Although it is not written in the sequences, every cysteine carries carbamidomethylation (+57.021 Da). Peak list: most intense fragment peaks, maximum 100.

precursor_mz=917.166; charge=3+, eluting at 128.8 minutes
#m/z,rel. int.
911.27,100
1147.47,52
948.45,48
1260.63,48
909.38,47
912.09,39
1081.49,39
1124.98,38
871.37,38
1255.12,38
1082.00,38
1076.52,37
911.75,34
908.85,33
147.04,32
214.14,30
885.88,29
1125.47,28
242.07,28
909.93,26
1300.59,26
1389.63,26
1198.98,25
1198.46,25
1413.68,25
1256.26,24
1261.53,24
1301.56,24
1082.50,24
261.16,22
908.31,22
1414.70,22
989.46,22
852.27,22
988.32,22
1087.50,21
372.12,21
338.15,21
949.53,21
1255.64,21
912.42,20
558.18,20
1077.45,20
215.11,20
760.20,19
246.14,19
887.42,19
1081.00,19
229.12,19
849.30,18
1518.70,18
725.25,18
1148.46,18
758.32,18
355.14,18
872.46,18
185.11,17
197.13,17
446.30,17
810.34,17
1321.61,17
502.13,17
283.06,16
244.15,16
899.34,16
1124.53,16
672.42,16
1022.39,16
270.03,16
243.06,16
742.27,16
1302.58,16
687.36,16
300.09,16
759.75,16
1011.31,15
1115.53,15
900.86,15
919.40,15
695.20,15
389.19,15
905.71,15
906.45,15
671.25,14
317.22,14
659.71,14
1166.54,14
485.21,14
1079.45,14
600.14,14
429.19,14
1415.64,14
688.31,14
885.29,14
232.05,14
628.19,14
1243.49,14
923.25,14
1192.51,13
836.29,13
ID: QLIM[Oxidation]SPLITSHVIGENEPLTSVLNK [99%]
Modifications: oxidation on M4
Molecular formula: C121H205N31O39S
Calculated mass: 2748.4732 Da
Intensity explained: 27%
Backbone bonds with an ion: 11 of 24
Protein: Dedicator of cytokinesis protein 5 (Dock5, B2RY04)
Position in protein: 361-385
Protein's organism: Mus musculus
Observed mass: 2748.476 Da
Residues whose order the peaks leave open: Q1-L2, P6-I8, T9-V12, E15-E17, P18-L23
Peak labels:
911.27 parent-H2O+++
1081.49 y20++
1124.98 y21++
871.37 y8
1255.12 y23++
147.04 y1
214.14 a2
242.07 b2
1300.59 y12
1413.68 y13
1301.56 y12 iso1
261.16 y2
1414.70 y13 iso1
338.15 b3-NH3
725.25 b13++
355.14 b3
872.46 y8 iso1
502.13 b4
919.40 y17++
485.21 b4-NH3
1243.49 y11

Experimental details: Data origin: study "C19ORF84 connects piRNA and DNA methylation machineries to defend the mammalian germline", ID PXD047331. Origin (species): Mus musculus. Digestion enzyme: trypsin. Mass spectrometer: Orbitrap Fusion Lumos. Fragmentation method: HCD. MS2 resolution: low (0.5 m/z tolerance).